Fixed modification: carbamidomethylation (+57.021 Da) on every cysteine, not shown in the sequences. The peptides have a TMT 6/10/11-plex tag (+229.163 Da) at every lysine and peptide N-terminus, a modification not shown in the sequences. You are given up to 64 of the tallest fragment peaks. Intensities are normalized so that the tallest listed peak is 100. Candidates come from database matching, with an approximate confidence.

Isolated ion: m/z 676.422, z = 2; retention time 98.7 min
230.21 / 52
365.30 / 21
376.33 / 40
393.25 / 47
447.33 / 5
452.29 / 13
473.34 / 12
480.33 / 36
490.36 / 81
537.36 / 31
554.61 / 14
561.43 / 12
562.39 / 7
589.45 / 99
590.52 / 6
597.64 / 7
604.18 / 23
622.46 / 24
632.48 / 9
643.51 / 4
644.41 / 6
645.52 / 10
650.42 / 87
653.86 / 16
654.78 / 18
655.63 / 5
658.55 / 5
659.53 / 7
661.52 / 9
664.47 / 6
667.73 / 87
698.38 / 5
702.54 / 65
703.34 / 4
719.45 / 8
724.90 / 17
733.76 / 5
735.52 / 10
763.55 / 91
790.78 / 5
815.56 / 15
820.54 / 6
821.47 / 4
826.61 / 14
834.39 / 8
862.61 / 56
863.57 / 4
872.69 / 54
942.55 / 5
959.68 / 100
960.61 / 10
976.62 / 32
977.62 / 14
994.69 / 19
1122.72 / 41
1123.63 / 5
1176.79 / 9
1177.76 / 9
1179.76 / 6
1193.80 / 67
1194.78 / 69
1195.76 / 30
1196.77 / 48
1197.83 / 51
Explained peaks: {"a1": 365.30, "y1": 376.33, "b1": 393.25, "a2": 452.29, "y2-NH3": 473.34, "b2": 480.33, "y2": 490.36, "b3": 537.36, "y3": 589.45, "y3 13C": 590.52, "a4": 622.46, "b4-H2O": 632.48, "b4": 650.42, "precursor-H2O²⁺": 667.73, "y4": 702.54, "a5": 735.52, "b5": 763.55, "y5": 815.56, "b6": 862.61, "b6 13C": 863.57, "y6": 872.69, "y7-NH3": 942.55, "y7": 959.68, "y7 13C": 960.61, "b7": 976.62, "b7 13C": 977.62}
Ranking:
- YSGLIVNK (confident)
Elemental formula: C57[13C]8H108N12[15N]2O16 | Share of listed intensity explained: 62% | Bond coverage: 7 of 7 | Protein's organism: Homo sapiens

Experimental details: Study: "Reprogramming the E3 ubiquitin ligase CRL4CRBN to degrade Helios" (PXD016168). The analysed material came from Homo sapiens. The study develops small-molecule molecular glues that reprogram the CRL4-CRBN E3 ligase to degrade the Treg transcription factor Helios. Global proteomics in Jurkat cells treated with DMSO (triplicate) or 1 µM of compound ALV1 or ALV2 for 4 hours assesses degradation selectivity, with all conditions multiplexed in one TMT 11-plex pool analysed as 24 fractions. Sample details: run type: fraction series; strain: Jurkat; material: cells; health: T-cell acute lymphoblastic leukemia cell line; time: 4 hours; tmt channels: vehicle (DMSO) x3, ALV1 1 µM, ALV2 1 µM; fraction: 13. Protein cleavage by trypsin. Mass spectrometer: Orbitrap Fusion Lumos. Fragmentation method: CID. Fragment tolerance: 0.5 m/z.